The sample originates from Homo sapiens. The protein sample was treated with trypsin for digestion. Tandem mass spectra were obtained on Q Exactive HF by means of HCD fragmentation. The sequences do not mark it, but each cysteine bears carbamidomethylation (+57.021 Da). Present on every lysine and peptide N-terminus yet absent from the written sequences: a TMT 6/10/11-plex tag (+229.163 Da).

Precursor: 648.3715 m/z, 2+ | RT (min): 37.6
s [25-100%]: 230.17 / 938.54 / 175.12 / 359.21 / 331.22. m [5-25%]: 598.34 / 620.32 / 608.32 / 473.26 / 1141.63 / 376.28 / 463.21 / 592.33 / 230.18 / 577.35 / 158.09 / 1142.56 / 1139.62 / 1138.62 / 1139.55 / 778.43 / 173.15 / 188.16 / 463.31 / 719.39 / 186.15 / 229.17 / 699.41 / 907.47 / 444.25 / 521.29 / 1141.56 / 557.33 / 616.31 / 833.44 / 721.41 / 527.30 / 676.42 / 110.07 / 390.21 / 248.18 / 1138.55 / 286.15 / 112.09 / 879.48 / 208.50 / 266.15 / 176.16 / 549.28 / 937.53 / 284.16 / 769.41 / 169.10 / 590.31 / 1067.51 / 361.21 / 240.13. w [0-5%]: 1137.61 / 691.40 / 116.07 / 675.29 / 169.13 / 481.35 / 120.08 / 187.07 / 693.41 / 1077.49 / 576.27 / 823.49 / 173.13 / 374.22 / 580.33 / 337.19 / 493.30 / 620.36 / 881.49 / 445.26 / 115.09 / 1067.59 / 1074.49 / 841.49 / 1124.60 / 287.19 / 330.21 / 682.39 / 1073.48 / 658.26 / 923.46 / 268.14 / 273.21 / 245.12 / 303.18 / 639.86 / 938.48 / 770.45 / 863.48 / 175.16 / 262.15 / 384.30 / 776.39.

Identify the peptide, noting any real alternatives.
ENFVNSK
Reliability: 99%

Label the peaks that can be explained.
| m/z | ion |
|---|---|
| 120.08 | imm. F |
| 230.17 | whole tag |
| 331.22 | a1 |
| 359.21 | b1 |
| 376.28 | y1 |
| 445.26 | a2 |
| 463.31 | y2 |
| 473.26 | b2 |
| 577.35 | y3 |
| 592.33 | a3 |
| 620.32 | b3 |
| 639.86 | precursor-NH3^2+ |
| 676.42 | y4 |
| 691.40 | a4 |
| 719.39 | b4 |
| 823.49 | y5 |
| 833.44 | b5 |
| 937.53 | y6 |

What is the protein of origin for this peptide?
ATP-dependent RNA helicase DHX33 (DHX33, Q9H6R0), residues 581 to 587.